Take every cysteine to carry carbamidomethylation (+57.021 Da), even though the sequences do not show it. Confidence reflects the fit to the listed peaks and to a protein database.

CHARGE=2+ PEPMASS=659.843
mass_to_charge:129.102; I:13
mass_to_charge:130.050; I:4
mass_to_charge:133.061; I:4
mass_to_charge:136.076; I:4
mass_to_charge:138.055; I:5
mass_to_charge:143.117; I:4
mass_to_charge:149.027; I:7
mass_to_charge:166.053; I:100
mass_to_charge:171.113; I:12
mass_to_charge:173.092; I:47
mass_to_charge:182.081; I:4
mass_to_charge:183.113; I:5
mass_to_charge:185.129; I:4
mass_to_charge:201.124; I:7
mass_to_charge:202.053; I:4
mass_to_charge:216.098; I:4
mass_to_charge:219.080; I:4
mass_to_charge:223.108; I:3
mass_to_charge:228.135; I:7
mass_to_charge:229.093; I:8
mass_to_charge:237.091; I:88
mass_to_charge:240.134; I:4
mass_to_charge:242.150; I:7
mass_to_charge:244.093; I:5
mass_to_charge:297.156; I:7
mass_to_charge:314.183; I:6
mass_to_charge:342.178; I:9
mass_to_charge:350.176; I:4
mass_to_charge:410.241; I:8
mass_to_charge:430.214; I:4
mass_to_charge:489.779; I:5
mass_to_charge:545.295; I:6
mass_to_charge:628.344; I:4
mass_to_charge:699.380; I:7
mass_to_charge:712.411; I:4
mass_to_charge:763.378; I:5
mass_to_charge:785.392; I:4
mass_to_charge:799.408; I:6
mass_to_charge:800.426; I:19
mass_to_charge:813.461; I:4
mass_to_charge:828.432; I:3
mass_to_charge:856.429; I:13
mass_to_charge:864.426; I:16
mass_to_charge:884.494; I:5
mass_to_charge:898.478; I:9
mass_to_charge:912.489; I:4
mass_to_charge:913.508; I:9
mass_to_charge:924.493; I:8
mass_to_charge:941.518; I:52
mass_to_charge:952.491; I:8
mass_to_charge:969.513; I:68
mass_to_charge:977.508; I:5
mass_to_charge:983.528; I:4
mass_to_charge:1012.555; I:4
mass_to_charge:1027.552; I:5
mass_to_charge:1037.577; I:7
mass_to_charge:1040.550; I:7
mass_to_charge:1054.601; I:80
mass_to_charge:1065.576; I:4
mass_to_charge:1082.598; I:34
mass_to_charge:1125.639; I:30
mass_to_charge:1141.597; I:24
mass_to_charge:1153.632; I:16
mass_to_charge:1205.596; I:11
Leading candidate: IGGNLTREGAIAM[+15.9949]
Chance of being right: 0.99
Modified residues: oxidation on M13
Formula: C54H95N17O19S
Monoisotopic mass: 1317.6711 Da
Cleavages seen: 11 of 12
Protein: MYG1 protein C27H6.8 (C27H6.8, O17606)
Position in protein: 308-320
Protein's organism: Caenorhabditis elegans
Measured neutral mass: 1317.671 Da
Specificity: one end was not made by the enzyme
Residues the ladder does not order: E8-G9
Ion assignments: 143.117 (a(2)), 166.053 (y(1)), 171.113 (b(2)), 173.092 (y(2)-64), 185.129 (AI internal), 219.080 (y(2)-18), 228.135 (b(3)), 229.093 (GGN internal), 237.091 (y(2)), 242.150 (GAI internal), 314.183 (a(4)), 342.178 (b(4)), 350.176 (y(3)), 699.380 (y(7)-64), 712.411 (b(7)), 763.378 (y(7)), 800.426 (y(8)-64), 864.426 (y(8)), 898.478 (b(9)), 913.508 (y(9)-64), 941.518 (a(10)), 952.491 (b(10)-17), 969.513 (b(10)), 977.508 (y(9)), 1027.552 (y(10)-64), 1054.601 (a(11)), 1065.576 (b(11)-17), 1082.598 (b(11)), 1125.639 (a(12)), 1141.597 (y(12)-64), 1153.632 (b(12)), 1205.596 (y(12))

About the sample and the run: Sample: Caenorhabditis elegans. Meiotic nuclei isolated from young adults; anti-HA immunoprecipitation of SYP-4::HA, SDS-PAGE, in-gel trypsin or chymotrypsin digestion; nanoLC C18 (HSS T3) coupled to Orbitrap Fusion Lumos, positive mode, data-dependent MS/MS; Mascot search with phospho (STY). Recorded for this sample: strain: syp-4::ha(ie29); gfp::cosa-1(meIs8); genotype: HA-tagged SYP-4, GFP-tagged COSA-1; material: meiotic nuclei from germline; time: young adult (48 hours after L1); medium: peptone-enriched nematode growth medium with E. coli OP50; treatment: bait: anti-HA antibody (SYP-4::HA); extract: anti-HA immunoprecipitation, in-gel digestion. The peptides come from proteins digested with chymotrypsin.